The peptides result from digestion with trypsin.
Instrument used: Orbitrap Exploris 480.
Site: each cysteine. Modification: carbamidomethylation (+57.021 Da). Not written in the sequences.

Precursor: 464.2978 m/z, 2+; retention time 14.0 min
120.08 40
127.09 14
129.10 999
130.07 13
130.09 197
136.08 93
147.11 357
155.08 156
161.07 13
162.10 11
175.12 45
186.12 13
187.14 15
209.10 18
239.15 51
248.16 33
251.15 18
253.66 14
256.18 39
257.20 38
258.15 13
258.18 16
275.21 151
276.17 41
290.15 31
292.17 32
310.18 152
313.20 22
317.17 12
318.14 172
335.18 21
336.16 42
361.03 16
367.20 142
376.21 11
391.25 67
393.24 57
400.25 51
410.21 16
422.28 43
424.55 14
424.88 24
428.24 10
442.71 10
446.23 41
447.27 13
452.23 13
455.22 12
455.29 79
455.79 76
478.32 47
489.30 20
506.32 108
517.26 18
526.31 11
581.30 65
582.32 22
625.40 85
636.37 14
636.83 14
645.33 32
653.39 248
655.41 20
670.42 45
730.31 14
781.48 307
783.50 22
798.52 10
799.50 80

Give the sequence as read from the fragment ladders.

The precursor is at m/z 464.2978, its charge is 2+, and its neutral mass is 926.581 Da.

The y-ion series, read from the C-terminus, with a start of 19.018 (water plus a proton):
y1 147.11: +128.09 = K
y2 275.21: +128.10 = K
y3 422.28: +147.07 = F
Last y -> MH+ (whole peptide): 505.31 = a gap (residues unknown)

We read the b series from the N-terminus, starting from a proton (1.007):
b2 256.18: +255.17 = possibly R + V
b3 393.24: +137.06 = H
b4 506.32: +113.08 = L/I
b5 653.39: +147.07 = F
b6 781.48: +128.09 = K
Last b ion to whole peptide (MH+, less water): 128.10 = K

So far the sequence reads [255.17]HLFKK, with masses in place of the unread parts. L = Leu or Ile.

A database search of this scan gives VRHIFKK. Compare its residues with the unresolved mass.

255.17: VR, 255.170 by calculation
Its calculated mass is 926.581 Da, and the precursor gives 926.581.

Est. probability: 0.95
Fragment matches: 129.10 y1-H2O+, 147.11 y1+, 781.48 b6+, 653.39 b5+, 130.09 y1-NH3+, 275.21 y2+, 506.32 b4+, 625.40 a5+, 455.29 precursor-H2O++, 455.79 precursor-NH3++, 391.25 b6++, 393.24 b3+, 239.15 b2-NH3+, 478.32 a4+, 422.28 y3+, 276.17 FK internal, 120.08 Imm-F, 256.18 b2+, 257.20 y2-H2O+, 489.30 b4-NH3+, 251.15 HI internal, 258.18 y2-NH3+, 253.66 b4++, 636.37 b5-NH3+, 526.31 HIFK internal